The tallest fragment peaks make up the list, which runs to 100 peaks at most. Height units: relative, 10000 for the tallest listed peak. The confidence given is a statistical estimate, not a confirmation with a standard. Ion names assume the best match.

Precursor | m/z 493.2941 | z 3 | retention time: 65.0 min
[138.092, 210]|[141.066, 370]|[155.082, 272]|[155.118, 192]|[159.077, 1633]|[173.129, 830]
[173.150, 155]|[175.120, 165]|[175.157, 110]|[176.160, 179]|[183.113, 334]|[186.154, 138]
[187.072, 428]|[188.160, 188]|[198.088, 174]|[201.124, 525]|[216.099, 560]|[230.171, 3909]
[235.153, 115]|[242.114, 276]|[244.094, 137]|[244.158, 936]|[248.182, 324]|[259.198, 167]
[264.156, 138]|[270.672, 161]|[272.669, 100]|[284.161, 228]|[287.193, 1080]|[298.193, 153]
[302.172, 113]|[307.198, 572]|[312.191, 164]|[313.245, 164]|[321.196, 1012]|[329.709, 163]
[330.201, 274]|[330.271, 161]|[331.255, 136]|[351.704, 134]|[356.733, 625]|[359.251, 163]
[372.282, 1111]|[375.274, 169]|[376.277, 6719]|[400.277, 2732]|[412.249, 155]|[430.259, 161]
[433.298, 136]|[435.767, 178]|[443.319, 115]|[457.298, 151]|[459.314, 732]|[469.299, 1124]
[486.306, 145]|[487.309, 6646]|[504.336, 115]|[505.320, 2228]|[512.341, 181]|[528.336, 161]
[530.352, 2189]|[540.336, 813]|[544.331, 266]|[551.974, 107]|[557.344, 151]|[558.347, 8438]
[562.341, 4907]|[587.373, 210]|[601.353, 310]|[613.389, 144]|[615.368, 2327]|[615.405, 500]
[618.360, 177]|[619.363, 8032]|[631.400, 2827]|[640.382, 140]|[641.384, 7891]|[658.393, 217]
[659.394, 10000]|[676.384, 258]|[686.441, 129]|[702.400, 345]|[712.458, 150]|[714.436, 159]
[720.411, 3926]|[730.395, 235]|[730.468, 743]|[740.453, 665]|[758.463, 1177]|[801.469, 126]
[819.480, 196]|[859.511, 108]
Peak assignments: 376.277 y(1), 505.320 y(2), 562.341 y(3), 619.363 y(4), 720.411 y(5), 819.480 y(6), 287.193 b(1), 400.277 b(2), 487.309 b(3), 558.347 b(4), 659.394 b(5), 758.463 b(6), 859.511 b(7), 359.251 y(1)-NH3, 544.331 y(3)-H2O, 601.353 y(4)-H2O, 702.400 y(5)-H2O, 351.704 y(5)-H2O++, 801.469 y(6)-H2O, 469.299 b(3)-H2O, 540.336 b(4)-H2O, 641.384 b(5)-H2O, 740.453 b(6)-H2O, 259.198 a(1), 372.282 a(2), 459.314 a(3), 530.352 a(4), 631.400 a(5), 730.468 a(6), 141.066 internal-SA-H2O, 159.077 internal-SA, 173.129 internal-LS-CO, 183.113 internal-LS-H2O, 187.072 internal-GQ[Deamidated], 198.088 internal-TGG-H2O, 201.124 internal-LS, 216.099 internal-TGG, 244.094 internal-GGQ[Deamidated], 284.161 internal-TVT-H2O, 302.172 internal-TVT, 230.171 cleaved tag
Candidate: [TMT6plex]-GLSATVTGGQ[Deamidated]K[TMT6plex] 0.99
PTMs: a TMT 6/10/11-plex tag on the N-terminus, deamidation on Q10 and a TMT 6/10/11-plex tag on K11 | Chemical formula: C58[13C]8H114N14[15N]2O21 | Error: +3.5 ppm | Matched intensity: 86% | Protein's organism: Mus musculus | Order not fixed by the main ion series: none

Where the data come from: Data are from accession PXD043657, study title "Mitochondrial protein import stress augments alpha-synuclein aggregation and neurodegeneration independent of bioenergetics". Species: Mus musculus. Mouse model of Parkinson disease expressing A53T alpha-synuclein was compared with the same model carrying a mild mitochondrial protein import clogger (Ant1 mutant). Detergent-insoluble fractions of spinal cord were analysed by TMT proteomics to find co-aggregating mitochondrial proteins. Recorded for this sample: material: spinal cord, Triton X-100 insoluble fraction; extract: 0.5% Triton X-100 insoluble fraction. Proteolytic enzyme: trypsin. Spectrometer: Orbitrap Fusion Lumos.